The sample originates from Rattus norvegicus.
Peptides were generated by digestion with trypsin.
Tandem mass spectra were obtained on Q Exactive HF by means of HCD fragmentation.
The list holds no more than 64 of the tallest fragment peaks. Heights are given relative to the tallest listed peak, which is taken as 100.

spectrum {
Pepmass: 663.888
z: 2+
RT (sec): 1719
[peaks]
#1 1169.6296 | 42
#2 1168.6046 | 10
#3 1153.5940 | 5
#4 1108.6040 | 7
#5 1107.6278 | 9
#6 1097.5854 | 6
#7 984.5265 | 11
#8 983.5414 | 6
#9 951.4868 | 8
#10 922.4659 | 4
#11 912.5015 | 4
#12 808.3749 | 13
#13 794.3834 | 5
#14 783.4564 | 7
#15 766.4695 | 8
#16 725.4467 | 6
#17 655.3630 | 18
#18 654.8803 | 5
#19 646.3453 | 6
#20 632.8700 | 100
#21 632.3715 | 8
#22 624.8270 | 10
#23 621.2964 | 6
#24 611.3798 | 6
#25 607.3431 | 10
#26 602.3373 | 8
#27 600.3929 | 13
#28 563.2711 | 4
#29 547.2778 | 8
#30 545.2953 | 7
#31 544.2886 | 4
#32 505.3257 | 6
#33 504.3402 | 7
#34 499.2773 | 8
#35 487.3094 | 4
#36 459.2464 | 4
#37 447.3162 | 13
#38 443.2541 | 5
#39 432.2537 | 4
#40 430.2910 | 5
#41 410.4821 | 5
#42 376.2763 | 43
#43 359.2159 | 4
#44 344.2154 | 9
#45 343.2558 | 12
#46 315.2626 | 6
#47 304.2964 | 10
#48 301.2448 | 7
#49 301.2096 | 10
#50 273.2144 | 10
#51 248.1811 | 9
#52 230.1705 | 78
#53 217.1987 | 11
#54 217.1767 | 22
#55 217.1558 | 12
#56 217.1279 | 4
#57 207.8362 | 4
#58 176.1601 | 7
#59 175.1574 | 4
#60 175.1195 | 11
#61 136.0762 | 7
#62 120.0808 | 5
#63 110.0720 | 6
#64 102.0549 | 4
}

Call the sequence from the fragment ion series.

For precursor m/z 663.888 and charge 2+: neutral mass 1325.761 Da.

Start at 19.018 (water plus a proton) and follow the y series from the C-terminus:
y1 376.2763: +357.2585 = K(+229.16)
y? 725.4467: +349.1704 = an unassigned stretch
y? 984.5265: +259.0798 = tentatively C(+57.02) + V, or M + Q, order unknown
The last y ion falls 342.24 short of MH+, which corresponds to L/I with the terminal +229.16

Take a proton (1.007) as the start and read the b series from the N-terminus:
b1 343.2558: +342.2485 = L/I with the terminal +229.16
b2 430.2910: +87.0352 = S
b3 487.3094: +57.0184 = G
b4 602.3373: +115.0279 = D
b? 951.4868: +349.1495 = tentatively W + Y, order unknown
Last b -> MH+ - H2O (whole peptide): 357.27 = K(+229.16)

These steps get as far as (+229.16)-LSGD<349.1495>K(+229.16), leaving the gaps open. L = Leu or Ile.

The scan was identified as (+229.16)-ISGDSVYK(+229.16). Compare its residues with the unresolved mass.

349.1495 = SVY (calculated 349.164)
Its calculated mass is 1325.760 Da, and the precursor gives 1325.761.

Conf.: 95%
Annotation:
whole tag	230.1705
y1+	376.2763
b1+	343.2558
y7+	984.5265
b4+	602.3373
b7+	951.4868
immonium Y	136.0762
y4+	725.4467
a1+	315.2626
prec-H2O++	654.8803
b2+	430.2910
b3+	487.3094